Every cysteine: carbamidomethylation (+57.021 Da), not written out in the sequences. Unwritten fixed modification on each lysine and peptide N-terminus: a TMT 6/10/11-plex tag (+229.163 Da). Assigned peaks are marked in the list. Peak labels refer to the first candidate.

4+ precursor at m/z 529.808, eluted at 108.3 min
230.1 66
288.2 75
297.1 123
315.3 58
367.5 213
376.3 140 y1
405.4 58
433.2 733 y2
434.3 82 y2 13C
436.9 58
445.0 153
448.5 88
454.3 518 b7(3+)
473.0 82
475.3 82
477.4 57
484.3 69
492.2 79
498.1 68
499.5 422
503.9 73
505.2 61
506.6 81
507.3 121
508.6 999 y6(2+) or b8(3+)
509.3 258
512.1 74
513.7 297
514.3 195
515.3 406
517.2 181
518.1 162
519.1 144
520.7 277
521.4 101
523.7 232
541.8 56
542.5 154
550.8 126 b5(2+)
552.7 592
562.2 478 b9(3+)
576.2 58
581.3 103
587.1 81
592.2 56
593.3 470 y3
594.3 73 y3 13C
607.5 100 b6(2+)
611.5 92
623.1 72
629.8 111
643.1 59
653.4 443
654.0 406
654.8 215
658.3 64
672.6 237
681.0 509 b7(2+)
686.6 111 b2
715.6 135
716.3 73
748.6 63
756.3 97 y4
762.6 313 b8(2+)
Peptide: VKREEIFYCGK, probability 99%
Molecular formula: C88[13C]12H161N20[15N]3O24S | Theoretical neutral mass: 2115.2119 Da | Share of listed intensity explained: 39% | Bonds covered: 7 of 10 | From protein: Aldo-keto reductase family 1 member D1 (Akr1d1, P31210) | Protein's organism: Rattus norvegicus | Stretches of unproven order: V1-K2, R3-E5

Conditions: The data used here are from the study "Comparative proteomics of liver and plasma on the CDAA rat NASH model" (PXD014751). organism=Rattus norvegicus. Sample conditions: strain: Han Wistar (RjHan:WI); time: 12 weeks on diet; diet: CDAA and CSAA animals mixed in one TMT plex. The digestion used trypsin. Instrument: Orbitrap Fusion Lumos, CID. MS2 resolution: low (0.5 m/z tolerance).